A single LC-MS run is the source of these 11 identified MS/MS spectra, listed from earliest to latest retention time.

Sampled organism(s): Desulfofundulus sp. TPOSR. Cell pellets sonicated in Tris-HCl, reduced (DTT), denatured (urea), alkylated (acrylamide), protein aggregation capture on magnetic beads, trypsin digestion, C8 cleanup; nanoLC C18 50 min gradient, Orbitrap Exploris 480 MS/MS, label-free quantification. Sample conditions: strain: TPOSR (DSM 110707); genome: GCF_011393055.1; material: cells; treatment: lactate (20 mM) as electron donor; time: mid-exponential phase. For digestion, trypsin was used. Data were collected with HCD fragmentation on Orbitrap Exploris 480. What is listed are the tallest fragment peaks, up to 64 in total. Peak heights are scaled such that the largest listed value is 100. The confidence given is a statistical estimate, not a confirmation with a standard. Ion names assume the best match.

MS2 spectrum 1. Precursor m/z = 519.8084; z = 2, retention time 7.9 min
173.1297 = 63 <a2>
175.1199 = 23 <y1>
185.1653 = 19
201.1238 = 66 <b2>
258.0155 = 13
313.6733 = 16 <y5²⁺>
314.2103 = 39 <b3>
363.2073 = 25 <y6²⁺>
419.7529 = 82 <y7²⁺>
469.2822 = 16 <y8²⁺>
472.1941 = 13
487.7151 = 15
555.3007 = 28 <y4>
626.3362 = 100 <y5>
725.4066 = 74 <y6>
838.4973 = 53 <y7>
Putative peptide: TVIVAHKDR
Estimated confidence: 99%
Bond coverage: 6 of 8
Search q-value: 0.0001

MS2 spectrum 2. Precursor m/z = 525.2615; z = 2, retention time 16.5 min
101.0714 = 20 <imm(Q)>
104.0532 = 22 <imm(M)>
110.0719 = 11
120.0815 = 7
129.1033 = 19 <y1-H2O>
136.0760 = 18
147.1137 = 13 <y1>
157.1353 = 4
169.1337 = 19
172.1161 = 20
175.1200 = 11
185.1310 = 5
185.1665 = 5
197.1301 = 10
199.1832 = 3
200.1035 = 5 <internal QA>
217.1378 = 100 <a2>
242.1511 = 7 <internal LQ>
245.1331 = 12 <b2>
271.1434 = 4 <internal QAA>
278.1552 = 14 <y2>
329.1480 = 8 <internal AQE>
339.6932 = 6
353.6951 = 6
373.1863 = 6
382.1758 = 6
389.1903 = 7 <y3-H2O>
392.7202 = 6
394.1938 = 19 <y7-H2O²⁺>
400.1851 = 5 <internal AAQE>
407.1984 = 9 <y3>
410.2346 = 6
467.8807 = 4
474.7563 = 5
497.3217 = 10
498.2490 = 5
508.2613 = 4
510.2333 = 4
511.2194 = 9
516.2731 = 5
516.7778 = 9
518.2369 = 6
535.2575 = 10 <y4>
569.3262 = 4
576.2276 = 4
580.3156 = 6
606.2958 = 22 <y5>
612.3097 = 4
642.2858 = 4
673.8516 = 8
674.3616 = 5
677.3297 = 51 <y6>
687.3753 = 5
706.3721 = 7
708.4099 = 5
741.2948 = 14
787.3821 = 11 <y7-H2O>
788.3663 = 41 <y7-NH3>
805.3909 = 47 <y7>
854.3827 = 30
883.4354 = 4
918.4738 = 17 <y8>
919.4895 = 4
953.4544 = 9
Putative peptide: MLQAAQEMK
Estimated confidence: 99%
Bond coverage: 8 of 8
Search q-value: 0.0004

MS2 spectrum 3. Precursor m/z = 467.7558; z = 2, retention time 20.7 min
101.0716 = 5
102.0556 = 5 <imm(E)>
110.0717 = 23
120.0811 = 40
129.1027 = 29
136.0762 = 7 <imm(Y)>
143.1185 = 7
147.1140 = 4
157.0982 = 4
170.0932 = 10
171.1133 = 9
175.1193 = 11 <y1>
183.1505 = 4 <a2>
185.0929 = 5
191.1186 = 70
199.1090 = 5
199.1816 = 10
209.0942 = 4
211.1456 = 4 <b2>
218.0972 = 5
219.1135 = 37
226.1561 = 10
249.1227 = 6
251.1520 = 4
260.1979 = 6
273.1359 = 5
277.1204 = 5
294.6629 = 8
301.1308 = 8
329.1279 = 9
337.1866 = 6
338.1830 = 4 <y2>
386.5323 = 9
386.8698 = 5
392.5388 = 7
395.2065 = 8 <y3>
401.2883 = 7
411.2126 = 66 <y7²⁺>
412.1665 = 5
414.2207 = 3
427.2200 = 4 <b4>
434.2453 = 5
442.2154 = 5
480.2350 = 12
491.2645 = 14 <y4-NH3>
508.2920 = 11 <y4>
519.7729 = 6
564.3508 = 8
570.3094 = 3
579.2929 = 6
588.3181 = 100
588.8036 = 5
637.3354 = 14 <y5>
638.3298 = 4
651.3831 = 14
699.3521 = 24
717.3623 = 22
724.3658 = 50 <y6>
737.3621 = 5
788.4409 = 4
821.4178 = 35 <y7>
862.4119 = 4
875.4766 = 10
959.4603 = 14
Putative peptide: IPSELGYR
Estimated confidence: 99%
Bond coverage: 7 of 7
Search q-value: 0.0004

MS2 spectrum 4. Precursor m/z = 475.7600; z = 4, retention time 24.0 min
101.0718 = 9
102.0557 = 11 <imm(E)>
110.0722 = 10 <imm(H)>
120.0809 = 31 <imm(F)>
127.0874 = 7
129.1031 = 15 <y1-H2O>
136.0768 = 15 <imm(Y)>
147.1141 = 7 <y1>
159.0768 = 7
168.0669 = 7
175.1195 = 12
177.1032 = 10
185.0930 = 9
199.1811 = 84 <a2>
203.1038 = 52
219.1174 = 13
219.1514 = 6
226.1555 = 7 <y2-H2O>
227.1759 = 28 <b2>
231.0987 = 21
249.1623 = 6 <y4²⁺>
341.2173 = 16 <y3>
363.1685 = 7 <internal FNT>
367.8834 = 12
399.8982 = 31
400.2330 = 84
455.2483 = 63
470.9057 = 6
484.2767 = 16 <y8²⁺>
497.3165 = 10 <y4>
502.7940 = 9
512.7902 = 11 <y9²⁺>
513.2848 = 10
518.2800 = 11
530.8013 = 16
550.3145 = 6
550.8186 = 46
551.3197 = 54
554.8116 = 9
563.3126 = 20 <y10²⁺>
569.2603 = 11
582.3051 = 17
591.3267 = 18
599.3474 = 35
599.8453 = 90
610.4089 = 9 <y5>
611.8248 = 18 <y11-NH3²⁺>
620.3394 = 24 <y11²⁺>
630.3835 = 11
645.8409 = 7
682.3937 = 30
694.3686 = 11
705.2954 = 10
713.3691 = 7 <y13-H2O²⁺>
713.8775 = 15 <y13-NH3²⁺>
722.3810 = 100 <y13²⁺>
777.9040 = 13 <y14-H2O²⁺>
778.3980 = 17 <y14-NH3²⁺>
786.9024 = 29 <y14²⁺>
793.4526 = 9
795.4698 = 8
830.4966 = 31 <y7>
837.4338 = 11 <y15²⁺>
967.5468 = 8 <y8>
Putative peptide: LLTEGFNTGHGYIRPPK
Estimated confidence: 99%
Bond coverage: 12 of 16
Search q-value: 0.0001

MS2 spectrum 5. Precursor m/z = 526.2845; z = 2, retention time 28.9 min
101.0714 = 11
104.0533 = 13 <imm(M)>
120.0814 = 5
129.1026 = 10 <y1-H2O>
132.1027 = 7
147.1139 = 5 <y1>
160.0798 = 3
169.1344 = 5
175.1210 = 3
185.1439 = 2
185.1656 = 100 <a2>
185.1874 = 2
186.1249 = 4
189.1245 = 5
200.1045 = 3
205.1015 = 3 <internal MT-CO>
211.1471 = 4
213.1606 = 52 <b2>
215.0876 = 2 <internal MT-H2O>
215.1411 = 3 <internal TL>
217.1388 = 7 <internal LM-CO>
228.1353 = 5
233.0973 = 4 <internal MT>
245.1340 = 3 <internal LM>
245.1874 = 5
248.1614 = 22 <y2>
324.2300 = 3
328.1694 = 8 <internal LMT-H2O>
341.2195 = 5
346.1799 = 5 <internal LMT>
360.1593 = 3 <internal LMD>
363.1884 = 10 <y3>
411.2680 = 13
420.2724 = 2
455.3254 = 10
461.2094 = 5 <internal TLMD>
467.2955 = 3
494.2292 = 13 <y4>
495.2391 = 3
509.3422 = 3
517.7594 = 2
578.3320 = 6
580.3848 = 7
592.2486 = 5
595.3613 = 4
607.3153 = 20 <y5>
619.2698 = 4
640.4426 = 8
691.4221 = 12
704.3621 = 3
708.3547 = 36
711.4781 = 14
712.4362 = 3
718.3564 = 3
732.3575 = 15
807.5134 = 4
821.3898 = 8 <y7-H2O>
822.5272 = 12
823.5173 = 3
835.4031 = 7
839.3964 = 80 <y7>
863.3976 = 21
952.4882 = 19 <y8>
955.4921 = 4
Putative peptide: VLMTLMDTK
Estimated confidence: 99%
Bond coverage: 7 of 8
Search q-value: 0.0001

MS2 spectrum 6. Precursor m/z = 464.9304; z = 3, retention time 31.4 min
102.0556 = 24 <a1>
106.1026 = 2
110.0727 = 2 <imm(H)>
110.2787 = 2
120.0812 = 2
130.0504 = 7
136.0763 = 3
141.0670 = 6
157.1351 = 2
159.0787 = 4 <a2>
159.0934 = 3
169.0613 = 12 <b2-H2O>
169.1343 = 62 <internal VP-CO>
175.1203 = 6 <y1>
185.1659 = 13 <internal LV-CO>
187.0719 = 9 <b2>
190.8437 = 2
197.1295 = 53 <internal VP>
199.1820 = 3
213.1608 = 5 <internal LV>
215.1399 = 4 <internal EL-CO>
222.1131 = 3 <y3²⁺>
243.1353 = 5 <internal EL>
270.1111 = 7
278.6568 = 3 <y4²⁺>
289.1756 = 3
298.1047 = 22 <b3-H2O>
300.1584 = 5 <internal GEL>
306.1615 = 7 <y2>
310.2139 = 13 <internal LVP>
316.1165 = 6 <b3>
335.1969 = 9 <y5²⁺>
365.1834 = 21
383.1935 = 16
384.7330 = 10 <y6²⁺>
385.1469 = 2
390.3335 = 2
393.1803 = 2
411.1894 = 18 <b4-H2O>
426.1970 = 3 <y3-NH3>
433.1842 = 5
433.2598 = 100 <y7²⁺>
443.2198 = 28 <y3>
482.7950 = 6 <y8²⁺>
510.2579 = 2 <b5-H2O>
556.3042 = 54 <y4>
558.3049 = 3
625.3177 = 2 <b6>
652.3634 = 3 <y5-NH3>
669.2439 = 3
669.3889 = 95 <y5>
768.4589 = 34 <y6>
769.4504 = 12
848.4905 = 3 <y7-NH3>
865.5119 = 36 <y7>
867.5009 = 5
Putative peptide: EGELVPVIIHMR
Estimated confidence: 99%
Bond coverage: 10 of 11
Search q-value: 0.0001

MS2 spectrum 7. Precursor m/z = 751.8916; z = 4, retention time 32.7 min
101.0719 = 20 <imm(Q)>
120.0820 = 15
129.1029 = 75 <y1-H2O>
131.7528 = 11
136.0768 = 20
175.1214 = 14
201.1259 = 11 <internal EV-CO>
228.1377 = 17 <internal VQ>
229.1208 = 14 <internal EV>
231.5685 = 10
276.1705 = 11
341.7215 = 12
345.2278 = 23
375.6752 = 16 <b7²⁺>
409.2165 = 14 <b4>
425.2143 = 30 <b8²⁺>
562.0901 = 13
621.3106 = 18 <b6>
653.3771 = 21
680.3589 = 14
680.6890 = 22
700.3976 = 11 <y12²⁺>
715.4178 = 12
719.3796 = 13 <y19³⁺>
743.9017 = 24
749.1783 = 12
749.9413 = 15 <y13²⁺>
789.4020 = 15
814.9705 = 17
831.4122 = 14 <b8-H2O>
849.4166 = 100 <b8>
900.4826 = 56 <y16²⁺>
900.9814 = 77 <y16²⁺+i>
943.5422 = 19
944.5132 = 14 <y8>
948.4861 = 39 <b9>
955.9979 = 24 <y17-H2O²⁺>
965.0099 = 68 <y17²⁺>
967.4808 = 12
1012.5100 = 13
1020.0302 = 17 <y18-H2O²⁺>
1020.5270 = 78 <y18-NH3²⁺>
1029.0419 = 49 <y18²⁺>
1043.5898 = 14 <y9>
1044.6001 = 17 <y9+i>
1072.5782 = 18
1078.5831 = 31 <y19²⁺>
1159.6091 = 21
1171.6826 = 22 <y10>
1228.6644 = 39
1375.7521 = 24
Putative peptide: HVATPDEVVQEGDEVEVKVLNVDRAEK
Estimated confidence: 90%
Bond coverage: 12 of 26
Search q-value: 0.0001
Probably co-isolated: KFGVEVEALADGLR/2 at m/z 752.42, with y1 175.1214, b2 276.1705, y3 345.2278, y7 715.4178, b11 1159.6091, y12 1228.6644

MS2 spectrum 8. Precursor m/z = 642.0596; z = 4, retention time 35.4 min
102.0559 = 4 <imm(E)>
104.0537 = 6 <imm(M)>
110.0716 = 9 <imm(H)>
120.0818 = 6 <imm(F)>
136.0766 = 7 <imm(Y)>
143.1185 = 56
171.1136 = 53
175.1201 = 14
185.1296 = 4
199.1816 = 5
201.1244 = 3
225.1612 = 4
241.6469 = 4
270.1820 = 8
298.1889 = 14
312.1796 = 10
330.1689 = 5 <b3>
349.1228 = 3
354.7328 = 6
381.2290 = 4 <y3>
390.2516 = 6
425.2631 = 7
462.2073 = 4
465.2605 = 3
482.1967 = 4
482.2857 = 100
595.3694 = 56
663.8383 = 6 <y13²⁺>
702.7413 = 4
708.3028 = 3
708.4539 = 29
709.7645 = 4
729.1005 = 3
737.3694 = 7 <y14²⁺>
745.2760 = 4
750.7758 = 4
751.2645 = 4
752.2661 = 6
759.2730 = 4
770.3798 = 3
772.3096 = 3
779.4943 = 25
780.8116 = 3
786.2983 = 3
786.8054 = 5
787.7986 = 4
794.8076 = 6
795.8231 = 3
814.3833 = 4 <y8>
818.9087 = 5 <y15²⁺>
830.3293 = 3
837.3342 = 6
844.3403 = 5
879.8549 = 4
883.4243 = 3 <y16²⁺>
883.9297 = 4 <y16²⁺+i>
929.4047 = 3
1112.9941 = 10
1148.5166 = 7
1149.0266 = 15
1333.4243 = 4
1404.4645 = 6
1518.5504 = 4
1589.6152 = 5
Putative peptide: TDILEVEEYFAQGQKGSSAMPHK
Estimated confidence: 90%
Bond coverage: 7 of 22
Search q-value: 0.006

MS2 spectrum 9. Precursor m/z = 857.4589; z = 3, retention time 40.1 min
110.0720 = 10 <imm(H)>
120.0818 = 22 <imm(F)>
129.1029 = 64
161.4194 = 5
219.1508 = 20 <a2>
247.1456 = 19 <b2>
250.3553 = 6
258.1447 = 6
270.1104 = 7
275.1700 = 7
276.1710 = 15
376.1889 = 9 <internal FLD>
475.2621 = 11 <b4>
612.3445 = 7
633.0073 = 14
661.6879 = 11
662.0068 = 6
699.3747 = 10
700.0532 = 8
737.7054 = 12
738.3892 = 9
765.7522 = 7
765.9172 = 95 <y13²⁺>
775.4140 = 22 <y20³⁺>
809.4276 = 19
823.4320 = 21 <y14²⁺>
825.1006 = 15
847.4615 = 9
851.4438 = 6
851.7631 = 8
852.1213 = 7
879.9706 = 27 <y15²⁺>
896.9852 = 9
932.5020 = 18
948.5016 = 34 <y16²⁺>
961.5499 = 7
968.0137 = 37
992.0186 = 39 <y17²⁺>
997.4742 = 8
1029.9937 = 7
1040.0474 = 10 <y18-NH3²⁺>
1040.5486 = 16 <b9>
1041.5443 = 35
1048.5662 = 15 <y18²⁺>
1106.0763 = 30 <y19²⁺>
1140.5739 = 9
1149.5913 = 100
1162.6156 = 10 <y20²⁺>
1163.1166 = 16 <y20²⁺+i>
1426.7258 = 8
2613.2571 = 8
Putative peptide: VFLDLSHLDPAMVQQRFPTISR
Estimated confidence: 90%
Bond coverage: 8 of 21
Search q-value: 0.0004

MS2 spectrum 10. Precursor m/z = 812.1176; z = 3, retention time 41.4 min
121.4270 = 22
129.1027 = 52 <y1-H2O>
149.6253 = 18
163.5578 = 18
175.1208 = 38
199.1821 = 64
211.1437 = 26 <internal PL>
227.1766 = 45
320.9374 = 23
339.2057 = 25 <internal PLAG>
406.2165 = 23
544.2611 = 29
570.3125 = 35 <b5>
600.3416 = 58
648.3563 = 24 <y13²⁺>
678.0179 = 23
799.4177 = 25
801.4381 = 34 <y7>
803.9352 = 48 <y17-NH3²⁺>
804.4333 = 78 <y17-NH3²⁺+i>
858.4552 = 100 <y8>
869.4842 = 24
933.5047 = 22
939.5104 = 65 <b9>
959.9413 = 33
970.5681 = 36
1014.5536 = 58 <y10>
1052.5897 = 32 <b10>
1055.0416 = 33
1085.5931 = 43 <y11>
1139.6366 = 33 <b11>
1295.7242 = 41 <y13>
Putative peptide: GLYHVLQGAISPLAGVGPDDLTIK
Estimated confidence: 90%
Bond coverage: 8 of 23
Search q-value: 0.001

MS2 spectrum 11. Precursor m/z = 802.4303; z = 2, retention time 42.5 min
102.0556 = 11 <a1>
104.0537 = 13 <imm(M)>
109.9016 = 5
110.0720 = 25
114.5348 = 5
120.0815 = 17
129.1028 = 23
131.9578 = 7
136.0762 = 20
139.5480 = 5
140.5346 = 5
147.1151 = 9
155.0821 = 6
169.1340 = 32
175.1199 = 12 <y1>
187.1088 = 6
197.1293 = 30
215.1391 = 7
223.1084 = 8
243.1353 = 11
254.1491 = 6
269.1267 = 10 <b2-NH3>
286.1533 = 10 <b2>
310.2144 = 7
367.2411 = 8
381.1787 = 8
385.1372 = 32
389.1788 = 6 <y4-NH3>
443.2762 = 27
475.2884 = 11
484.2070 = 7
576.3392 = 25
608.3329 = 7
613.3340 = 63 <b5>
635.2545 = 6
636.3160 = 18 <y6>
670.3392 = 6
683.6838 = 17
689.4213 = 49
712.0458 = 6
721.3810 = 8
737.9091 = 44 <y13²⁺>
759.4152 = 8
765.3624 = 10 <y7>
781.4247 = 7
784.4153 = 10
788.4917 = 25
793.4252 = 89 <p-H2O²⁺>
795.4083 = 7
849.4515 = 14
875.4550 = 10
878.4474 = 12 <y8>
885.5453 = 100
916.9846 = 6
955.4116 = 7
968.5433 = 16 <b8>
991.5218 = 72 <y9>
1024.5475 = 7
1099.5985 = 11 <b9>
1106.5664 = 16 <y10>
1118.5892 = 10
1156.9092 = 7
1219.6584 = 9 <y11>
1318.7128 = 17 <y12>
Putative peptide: ERVLDLLEMVSGSR
Estimated confidence: 99%
Bond coverage: 10 of 13
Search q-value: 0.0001